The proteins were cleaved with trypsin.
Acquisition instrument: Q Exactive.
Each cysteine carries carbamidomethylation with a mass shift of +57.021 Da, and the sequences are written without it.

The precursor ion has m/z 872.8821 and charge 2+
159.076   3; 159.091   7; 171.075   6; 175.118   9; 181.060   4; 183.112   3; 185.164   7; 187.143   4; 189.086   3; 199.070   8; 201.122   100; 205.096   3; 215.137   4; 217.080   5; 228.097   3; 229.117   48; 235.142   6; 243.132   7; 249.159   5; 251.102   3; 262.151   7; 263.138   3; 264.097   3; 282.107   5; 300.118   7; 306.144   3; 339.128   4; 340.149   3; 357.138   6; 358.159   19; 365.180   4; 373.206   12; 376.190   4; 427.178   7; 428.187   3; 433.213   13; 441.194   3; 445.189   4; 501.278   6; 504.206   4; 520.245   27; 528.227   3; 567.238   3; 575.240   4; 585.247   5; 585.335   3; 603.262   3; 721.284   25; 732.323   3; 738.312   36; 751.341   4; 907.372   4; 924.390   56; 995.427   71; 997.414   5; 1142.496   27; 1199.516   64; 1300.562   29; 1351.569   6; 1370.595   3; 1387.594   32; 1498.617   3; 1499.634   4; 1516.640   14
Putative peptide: DIESTGFAWW[Dioxidation]SGNSR - 0.90
Modifications: dioxidation on W10
Elemental formula: C76H105N21O27
Precursor error: +0.4 ppm
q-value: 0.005
Neutral mass: 1743.750 Da
Residues the ladder does not order: D1-I2
Matched peaks: int. TG at 159.076, imm. W at 159.091, int. ST-H2O at 171.075, y1 at 175.118, int. ST at 189.086, int. ES-H2O at 199.070, a2 at 201.122, int. GF at 205.096, int. IE-CO at 215.137, int. ES at 217.080, b2 at 229.117, int. IE at 243.132, y2 at 262.151, int. TGF at 306.144, b3-H2O at 340.149, b3 at 358.159, y3 at 376.190, b4-H2O at 427.178, y4 at 433.213, b4 at 445.189, y5 at 520.245, b5-H2O at 528.227, b6-H2O at 585.247, b6 at 603.262, y6-NH3 at 721.284, b7-H2O at 732.323, y6 at 738.312, y7-NH3 at 907.372, y7 at 924.390, y8 at 995.427, y9 at 1142.496, y10 at 1199.516, y11 at 1300.562, y12 at 1387.594, y13-H2O at 1498.617, y13 at 1516.640